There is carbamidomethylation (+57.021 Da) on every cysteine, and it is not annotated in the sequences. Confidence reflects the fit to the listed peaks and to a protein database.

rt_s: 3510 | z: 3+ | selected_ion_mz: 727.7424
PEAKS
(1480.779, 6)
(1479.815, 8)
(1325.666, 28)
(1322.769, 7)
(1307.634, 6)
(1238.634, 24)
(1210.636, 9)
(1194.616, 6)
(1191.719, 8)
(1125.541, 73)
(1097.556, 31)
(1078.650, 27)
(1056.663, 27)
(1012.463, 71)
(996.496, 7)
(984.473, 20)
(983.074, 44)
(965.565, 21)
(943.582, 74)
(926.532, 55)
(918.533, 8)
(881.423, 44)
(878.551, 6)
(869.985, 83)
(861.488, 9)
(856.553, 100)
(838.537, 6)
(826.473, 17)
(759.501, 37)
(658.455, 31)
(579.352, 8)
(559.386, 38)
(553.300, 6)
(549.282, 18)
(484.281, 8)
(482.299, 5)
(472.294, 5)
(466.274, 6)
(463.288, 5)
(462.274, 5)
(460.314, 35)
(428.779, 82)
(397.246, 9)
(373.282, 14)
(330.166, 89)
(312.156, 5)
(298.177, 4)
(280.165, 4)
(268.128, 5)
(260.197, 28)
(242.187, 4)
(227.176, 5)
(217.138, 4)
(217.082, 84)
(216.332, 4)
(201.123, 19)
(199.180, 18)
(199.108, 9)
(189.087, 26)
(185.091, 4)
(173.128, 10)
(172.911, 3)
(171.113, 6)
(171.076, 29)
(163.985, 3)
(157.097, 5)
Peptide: TDLLSSLEMILSPTVVSILK with a sodium ion in place of a proton (+21.982 Da) (unlocalised) (prob. 90%)
Organism: Homo sapiens
Annotated peaks:
y(2)	260.197
y(3)	373.282
y(4)	460.314
y(5)	559.386
y(6)	658.455
y(7)	759.501
y(8)	856.553
y(8)²⁺	428.779
y(9)	943.582
y(9)²⁺	472.294
y(10)	1056.663
y(15)²⁺	826.473
y(16)²⁺	869.985
y(17)²⁺	926.532
y(18)²⁺	983.074
b(2)	217.082
b(3)	330.166
b(8)	881.423
b(9)	1012.463
b(10)	1125.541
b(11)	1238.634
b(12)	1325.666
y(2)-H2O	242.187
y(8)-H2O	838.537
y(9)-H2O²⁺	463.288
b(3)-H2O	312.156
a(2)	189.087
a(9)	984.473
a(10)	1097.556
a(11)	1210.636
internal SP-CO	157.097
internal PT-CO	171.113
internal LS-CO	173.128
internal SP	185.091
internal PT	199.108
internal LL-CO	199.180
internal LS	201.123
internal LL	227.176
internal LSP-H2O	280.165
internal LSP	298.177
internal PTVV	397.246
internal PTVVS	484.281

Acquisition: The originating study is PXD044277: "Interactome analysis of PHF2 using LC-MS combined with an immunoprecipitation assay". Species: Homo sapiens. Recorded for this sample: strain: HepG2; material: cells; genotype: overexpression of Flag/SBP-tagged PHF2; extract: anti-Flag affinity pull-down; treatment: bait: Flag/SBP-PHF2. Protease: trypsin. Precursors were fragmented using HCD; instrument: Q Exactive.